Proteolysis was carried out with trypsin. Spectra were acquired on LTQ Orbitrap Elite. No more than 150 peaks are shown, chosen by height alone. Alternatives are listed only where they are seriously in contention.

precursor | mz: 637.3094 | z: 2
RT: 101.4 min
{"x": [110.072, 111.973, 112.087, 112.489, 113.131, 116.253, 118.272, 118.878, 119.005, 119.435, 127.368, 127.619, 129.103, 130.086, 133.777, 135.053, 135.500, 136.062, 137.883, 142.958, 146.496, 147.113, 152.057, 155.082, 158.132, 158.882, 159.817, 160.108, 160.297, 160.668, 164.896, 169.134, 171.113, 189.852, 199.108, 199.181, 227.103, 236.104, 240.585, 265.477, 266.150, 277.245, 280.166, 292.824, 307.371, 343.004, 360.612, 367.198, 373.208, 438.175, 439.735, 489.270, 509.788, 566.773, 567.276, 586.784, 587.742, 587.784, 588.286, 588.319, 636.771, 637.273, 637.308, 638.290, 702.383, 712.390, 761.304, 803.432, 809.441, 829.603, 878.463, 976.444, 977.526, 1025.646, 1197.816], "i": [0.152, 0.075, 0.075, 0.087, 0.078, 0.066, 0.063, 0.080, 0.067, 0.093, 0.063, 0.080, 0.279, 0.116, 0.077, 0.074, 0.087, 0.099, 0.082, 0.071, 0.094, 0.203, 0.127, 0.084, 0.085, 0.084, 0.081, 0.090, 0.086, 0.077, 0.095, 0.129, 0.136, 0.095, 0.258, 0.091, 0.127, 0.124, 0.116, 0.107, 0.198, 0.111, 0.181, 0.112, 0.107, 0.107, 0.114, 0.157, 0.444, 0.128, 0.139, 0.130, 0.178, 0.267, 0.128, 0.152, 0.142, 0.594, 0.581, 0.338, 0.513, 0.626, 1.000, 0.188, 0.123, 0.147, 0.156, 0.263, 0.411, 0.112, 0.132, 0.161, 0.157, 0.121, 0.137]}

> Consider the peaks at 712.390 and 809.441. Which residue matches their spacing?
Between the peaks lies a gap of 97.051, matching proline (P), for which the residue mass is 97.053.

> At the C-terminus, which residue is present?
Lysine, written K.

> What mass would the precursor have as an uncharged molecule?
Taking the proton mass 1.00728 off the m/z and then multiplying by 2 gives 1272.604 Da.

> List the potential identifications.
- TPVS[Phospho]PPELPEK, probability 99%

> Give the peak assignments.
129.10 is y1-H2O, 130.09 is y1-NH3, 147.11 is y1, 171.11 is a2, 199.11 is b2, 280.17 is b3-H2O, 367.20 is b4-H3PO4, 373.21 is y3, 439.74 is y8-H3PO4++, 489.27 is y9-H3PO4++, 586.78 is y10++, 588.32 is precursor-H3PO4++, 637.31 is precursor++, 712.39 is y6, 803.43 is b8-H3PO4, 809.44 is y7, 878.46 is y8-H3PO4, 976.44 is y8, 977.53 is y9-H3PO4

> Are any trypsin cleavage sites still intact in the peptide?
No, none.

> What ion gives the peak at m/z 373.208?
The annotation at m/z 373.208 is y3, which stands for the last 3 residues (PEK), charge 1+.

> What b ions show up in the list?
b2.

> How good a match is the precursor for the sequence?
Theoretical m/z 637.3074; mass error +3.1 ppm.